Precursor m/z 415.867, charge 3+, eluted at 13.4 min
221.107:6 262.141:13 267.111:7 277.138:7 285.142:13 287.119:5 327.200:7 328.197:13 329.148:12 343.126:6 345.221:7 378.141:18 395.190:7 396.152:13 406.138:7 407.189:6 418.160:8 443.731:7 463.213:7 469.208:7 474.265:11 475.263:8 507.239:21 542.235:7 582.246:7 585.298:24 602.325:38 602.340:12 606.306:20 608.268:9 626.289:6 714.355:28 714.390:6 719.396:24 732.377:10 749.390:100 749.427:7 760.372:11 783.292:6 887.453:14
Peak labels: {"y3+ +AVR": 345.221, "y4+ +E": 474.265, "y5+ +Q": 602.325, "y6+ +F": 749.390, "y7++ +H": 443.731, "y3-NH3+": 328.197, "y5-NH3+": 585.298, "y6-NH3+": 732.377, "int EEH-H2O": 378.141, "int EEH": 396.152, "int EHFQ": 542.235}
Potential peptides:
  TEEHFQEAVR (99%)
PTMs: none | Calculated mass: 1244.5786 Da | Intensity explained: 46% | Backbone bonds with an ion: 5 of 9 | Neutral mass: 1244.579 Da

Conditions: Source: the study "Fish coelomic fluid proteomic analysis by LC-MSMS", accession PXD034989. Proteins were proteolysed with trypsin. Analysis was carried out on timsTOF Pro.